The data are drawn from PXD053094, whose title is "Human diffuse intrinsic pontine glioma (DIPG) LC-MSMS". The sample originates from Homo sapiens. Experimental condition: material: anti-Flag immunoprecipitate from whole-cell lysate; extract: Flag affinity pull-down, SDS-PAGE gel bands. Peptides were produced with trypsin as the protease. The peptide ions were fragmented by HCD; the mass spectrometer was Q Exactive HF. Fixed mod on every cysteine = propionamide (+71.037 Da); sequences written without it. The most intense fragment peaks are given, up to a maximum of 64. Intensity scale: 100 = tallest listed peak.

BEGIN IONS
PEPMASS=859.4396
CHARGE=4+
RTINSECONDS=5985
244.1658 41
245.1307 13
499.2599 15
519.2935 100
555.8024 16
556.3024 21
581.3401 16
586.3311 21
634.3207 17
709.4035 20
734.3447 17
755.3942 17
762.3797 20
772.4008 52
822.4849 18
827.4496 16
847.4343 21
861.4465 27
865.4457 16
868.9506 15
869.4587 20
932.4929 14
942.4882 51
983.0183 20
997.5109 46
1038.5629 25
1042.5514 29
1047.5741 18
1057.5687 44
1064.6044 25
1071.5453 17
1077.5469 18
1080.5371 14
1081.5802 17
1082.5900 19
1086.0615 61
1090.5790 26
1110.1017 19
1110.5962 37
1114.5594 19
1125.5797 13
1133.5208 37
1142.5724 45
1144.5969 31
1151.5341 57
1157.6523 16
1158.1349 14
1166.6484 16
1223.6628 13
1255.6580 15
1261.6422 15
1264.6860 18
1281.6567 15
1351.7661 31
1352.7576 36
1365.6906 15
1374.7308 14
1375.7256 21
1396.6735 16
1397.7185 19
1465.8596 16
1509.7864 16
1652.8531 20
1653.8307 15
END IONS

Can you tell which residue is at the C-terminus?
Lysine, i.e. K.

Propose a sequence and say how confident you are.
ESPVHTTINDGLSSLFNIIDHSPVVQDPFQK
Confidence: 99%

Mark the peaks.
245.13  internal-PF
519.29  y4
634.32  y5
734.34  b7-18
755.39  y13^2+
762.38  y6
847.43  b8-18
861.45  y7
865.45  b8
868.95  y15^2+
869.46  y15^2+ iso1
942.49  y16^2+
1042.55  y18^2+
1057.57  y9
1077.55  b20^2+
1086.06  y19^2+
1133.52  b11-18
1144.60  y10
1151.53  b11
1281.66  y11
1396.67  y12
1509.79  y13

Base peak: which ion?
The ion at m/z 519.2935 is y4, corresponding to the last 4 residues (PFQK), charge 1+.

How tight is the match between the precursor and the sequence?
Theoretical m/z = 859.4361, thus error = +4.0 ppm.